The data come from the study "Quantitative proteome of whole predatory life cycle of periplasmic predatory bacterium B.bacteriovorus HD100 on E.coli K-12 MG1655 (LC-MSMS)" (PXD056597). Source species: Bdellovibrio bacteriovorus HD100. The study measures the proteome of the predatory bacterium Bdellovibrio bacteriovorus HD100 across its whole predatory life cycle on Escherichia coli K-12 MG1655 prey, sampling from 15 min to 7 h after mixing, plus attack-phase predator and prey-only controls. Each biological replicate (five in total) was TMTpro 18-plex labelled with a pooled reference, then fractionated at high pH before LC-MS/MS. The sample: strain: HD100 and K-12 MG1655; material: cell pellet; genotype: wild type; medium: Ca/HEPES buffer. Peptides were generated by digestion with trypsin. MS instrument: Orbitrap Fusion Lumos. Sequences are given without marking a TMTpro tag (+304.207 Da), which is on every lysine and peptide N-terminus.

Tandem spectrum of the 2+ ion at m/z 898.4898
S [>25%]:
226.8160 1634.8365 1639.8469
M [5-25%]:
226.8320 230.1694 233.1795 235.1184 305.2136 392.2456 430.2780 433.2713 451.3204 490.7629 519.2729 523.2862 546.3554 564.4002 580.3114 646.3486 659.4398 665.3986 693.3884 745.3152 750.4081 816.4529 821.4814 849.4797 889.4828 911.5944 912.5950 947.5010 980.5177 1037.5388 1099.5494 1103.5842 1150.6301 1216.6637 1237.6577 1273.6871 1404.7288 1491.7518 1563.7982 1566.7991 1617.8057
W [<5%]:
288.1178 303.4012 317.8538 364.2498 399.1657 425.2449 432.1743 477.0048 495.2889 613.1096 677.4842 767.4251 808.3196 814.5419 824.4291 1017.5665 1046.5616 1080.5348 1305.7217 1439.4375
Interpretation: SMGLGVMGISEALAR, probability 0.99
Modifications: only the fixed ones
Elemental formula: C70[13C]7H135N19[15N]2O23S2
Mass error: -0.3 ppm
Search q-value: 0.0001
Order taken from the database: A12-R15
Fragment matches: {"y4": 430.2780, "y11": 1103.5842, "y9": 947.5010, "y13": 1273.6871, "b6": 849.4797, "b3": 580.3114, "b4": 693.3884, "b1": 392.2456, "y14": 1404.7288, "intact tag": 305.2136, "b5": 750.4081, "b8": 1037.5388, "p-H2O^2": 889.4828, "y12": 1216.6637, "b7": 980.5177, "b9": 1150.6301, "y6": 646.3486, "a6": 821.4814, "b2": 523.2862, "y8": 816.4529, "b10": 1237.6577, "a4": 665.3986, "internal-SEA": 288.1178, "a2": 495.2889, "y10": 1046.5616, "a1": 364.2498}
Another precursor seems to contribute: QILPDWLTIEEHPHLLK [z=3] - y1 451.3204, b2 546.3554, y2 564.4002, b3 659.4398, y3 677.4842, y4 814.5419, y5 911.5944